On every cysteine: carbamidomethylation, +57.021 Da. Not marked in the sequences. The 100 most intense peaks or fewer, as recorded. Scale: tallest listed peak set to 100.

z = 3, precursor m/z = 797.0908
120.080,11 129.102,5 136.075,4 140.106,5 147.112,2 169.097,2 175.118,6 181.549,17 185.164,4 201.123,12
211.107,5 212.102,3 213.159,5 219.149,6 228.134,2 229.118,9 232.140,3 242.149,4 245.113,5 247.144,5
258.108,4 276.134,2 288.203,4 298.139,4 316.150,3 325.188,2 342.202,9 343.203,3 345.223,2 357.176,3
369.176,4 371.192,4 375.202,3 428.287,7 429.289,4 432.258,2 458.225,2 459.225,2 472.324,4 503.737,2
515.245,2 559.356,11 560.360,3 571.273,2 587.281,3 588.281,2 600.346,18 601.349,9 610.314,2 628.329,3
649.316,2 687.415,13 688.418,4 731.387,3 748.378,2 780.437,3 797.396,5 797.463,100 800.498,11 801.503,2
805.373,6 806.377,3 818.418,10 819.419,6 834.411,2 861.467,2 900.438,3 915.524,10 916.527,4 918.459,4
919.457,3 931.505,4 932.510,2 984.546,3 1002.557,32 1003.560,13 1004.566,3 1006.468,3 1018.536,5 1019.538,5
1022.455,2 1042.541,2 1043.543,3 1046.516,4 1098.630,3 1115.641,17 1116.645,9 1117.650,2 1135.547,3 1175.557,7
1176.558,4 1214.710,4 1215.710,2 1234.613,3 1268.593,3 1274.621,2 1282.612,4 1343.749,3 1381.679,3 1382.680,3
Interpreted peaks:
175.118	y1 +R
288.203	y2 +L
472.324	y3 +K(prop)
559.356	y4 +S
687.415	y5 +Q
800.498	y6 +L
915.524	y7 +D
1002.557	y8 +S
1115.641	y9 +I
1214.710	y10 +V
1343.749	y11 +E
247.144	b2 +VF
375.202	b3 +Q
805.373	b7
918.459	b8 +L
1046.516	b9 +Q
1175.557	b10 +E
1274.621	b11 +V
984.546	y8-H2O
459.225	b4-NH3
587.281	b5-H2O
900.438	b8-H2O
219.149	a2
185.164	int(VI-CO)
201.123	int(IS)
211.107	int(EV-H2O)
213.159	int(VI)
229.118	int(EV)
242.149	int(LQ)
258.108	int(QE)
276.134	int(FQ)
298.139	int(ISD-H2O)
316.150	int(ISD)
342.202	int(EVI)
357.176	int(QEV)
371.192	int(ELQ)
120.080	Imm-F
343.203	int(EVI) isotope
560.360	y4 isotope
688.418	y5 isotope
801.503	y6 isotope
806.377	b7 isotope
916.527	y7 isotope
919.457	b8 isotope
1003.560	y8 isotope
1004.566	y8 2nd isotope
1116.645	y9 isotope
1117.650	y9 2nd isotope
1176.558	b10 isotope
1215.710	y10 isotope
Shortlist:
1) VFQTEAELQEVISDLQSK(prop)LR	90%
PTMs: propionylation on K18
Theoretical neutral mass: 2388.2537 Da
Error: -1.3 ppm
Bonds covered: 15 of 19
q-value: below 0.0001
Protein: DNA repair protein RAD50 (RAD50, Q92878)
Organism: Homo sapiens
Observed mass: 2388.251 Da

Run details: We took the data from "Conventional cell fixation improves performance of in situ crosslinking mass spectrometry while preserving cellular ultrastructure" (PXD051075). The study's record names Escherichia coli and Homo sapiens. Conditions of this sample: strain: A549; material: cells; treatment: 4% formaldehyde fixation; dose: 1 mM labeling reagent; time: 30 min labeling; medium: Ham's F-12K with 10% FBS. enzyme=trypsin. Fragmentation was carried out by HCD, with Orbitrap Eclipse as the instrument.